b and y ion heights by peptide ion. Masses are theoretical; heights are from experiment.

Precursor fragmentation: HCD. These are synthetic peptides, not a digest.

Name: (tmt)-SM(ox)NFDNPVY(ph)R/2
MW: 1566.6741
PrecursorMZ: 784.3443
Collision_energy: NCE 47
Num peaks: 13
175.119 100 y1
317.202 52 b1
418.149 20 y2
464.238 5 b2
517.217 4 y3
578.281 8 b3
614.270 42 y4
728.313 67 y5
840.376 5 b5
843.340 3 y6
954.419 6 b6
990.408 3 y7
1104.451 3 y8

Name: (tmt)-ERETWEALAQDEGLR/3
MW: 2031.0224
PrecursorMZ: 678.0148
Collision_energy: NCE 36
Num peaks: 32
175.119 54 y1
258.161 8 b2++
322.682 8 b3++
345.224 46 y3
359.213 12 b1
373.206 8 b4++
466.245 12 b5++
474.267 100 y4
530.767 85 b6++
566.285 85 b7++
589.294 27 y5
622.827 62 b8++
644.357 8 b3
658.346 35 b9++
717.353 38 y6
722.375 19 b10++
745.404 4 b4
779.889 85 b11++
788.390 85 y7
837.416 4 y14++
844.410 15 b12++
872.921 19 b13++
901.474 38 y8
929.463 8 b14++
931.484 8 b5
972.511 46 y9
1060.526 23 b6
1101.553 15 y10
1131.563 23 b7
1244.647 8 b8
1315.684 8 b9
1388.680 8 y12

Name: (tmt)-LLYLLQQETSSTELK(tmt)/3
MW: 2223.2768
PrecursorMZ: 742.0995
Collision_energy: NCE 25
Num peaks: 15
376.276 85 y1
456.338 14 b2
489.360 98 y2
618.402 67 y3
619.402 49 b3
719.450 51 y4
732.486 88 b4
806.482 44 y5
845.570 100 b5
893.514 53 y6
973.628 64 b6
994.562 51 y7
1101.687 21 b7
1123.604 21 y8
1230.729 20 b8

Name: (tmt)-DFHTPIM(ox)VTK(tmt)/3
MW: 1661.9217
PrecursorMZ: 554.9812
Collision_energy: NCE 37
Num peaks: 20
315.166 44 b3++
345.197 36 b1
362.217 7 y4++
365.690 46 b4++
376.276 40 y1
414.216 16 b5++
418.759 3 y5++
467.286 14 y6++
470.758 15 b6++
477.323 100 y2
492.266 59 b2
517.810 3 y7++
544.276 9 b7++
576.392 76 y3
629.324 63 b3
723.427 36 y4
730.372 35 b4
836.511 5 y5
933.564 5 y6
940.509 2 b6

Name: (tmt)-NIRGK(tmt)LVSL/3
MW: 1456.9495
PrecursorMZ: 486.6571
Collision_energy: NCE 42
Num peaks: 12
132.102 50 y1
219.134 77 y2
307.203 23 b3++
335.714 3 b4++
344.213 100 b1
457.297 63 b2
501.337 17 y7++
557.879 23 y8++
570.885 13 b6++
613.398 7 b3
670.420 33 b4
845.566 17 y6

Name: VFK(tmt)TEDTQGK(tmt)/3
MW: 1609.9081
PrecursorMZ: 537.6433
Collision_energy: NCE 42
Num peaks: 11
247.144 5 b2
376.276 30 y1
433.297 100 y2
561.356 31 y3
604.402 16 b3
662.403 25 y4
682.893 7 y8++
705.450 6 b4
756.427 5 y9++
777.430 25 y5
949.519 9 b6

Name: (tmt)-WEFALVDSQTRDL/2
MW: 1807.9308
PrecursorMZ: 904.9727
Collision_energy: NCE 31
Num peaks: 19
416.250 23 b1
504.278 3 y4
545.292 33 b2
632.336 2 y5
692.361 15 b3
719.368 100 y6
763.398 25 b4
781.912 18 b11++
834.395 10 y7
839.425 38 b12++
876.482 78 b5
933.464 10 y8
975.550 18 b6
1046.548 10 y9
1090.577 53 b7
1117.585 11 y10
1264.653 13 y11
1305.668 3 b9
1393.696 10 y12

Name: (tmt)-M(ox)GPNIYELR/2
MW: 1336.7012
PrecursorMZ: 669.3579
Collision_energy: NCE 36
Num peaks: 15
175.119 67 y1
288.203 100 y2
377.206 9 b1
417.246 4 y3
434.227 4 b2
580.309 10 y4
645.323 12 b4
693.393 8 y5
758.407 14 b5
807.436 2 y6
904.489 21 y7
921.470 4 b6
961.510 56 y8
1050.513 6 b7
1163.597 2 b8

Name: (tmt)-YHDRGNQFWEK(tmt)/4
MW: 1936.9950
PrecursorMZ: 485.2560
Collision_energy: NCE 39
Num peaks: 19
265.650 2 b2++
323.163 2 b3++
324.833 5 b6+++
367.519 5 b7+++
376.276 64 y1
393.234 6 b1
401.214 5 b4++
429.725 2 b5++
478.569 1 b9+++
486.746 50 b6++
505.318 88 y2
530.292 3 b2
550.775 100 b7++
624.310 19 b8++
645.319 7 b3
691.398 24 y3
717.349 3 b9++
972.485 2 b6
1100.543 1 b7